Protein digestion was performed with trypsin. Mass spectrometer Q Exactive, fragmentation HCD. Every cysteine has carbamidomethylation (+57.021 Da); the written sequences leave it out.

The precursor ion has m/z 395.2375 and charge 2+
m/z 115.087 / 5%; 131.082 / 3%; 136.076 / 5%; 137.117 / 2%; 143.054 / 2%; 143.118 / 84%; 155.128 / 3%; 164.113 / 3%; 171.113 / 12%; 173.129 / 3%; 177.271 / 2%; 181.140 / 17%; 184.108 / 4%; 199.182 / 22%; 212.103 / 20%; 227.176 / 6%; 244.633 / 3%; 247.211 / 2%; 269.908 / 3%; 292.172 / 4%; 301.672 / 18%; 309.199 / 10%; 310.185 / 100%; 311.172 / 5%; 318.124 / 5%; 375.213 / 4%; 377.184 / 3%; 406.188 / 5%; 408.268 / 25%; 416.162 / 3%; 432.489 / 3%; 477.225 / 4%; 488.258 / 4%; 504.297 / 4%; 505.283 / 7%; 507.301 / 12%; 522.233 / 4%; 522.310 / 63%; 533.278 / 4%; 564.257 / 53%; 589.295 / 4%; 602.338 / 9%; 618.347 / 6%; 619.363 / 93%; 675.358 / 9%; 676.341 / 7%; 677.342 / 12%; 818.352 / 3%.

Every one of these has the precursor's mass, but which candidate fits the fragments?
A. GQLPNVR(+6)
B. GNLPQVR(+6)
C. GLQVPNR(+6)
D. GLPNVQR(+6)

D fits best. The matched b and y ions number 1 for A, 2 for B, 4 for C and 7 for D.

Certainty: 99%
Explained peaks: 143.118 (a2) | 164.113 (y1-NH3) | 171.113 (b2) | 181.140 (y1) | 184.108 (PN-CO internal) | 212.103 (PN internal) | 292.172 (y2-NH3) | 301.672 (y5-NH3(2+)) | 309.199 (y2) | 310.185 (y5(2+)) | 311.172 (PNV internal) | 408.268 (y3) | 504.297 (y4-H2O) | 505.283 (y4-NH3) | 522.310 (y4) | 602.338 (y5-NH3) | 619.363 (y5)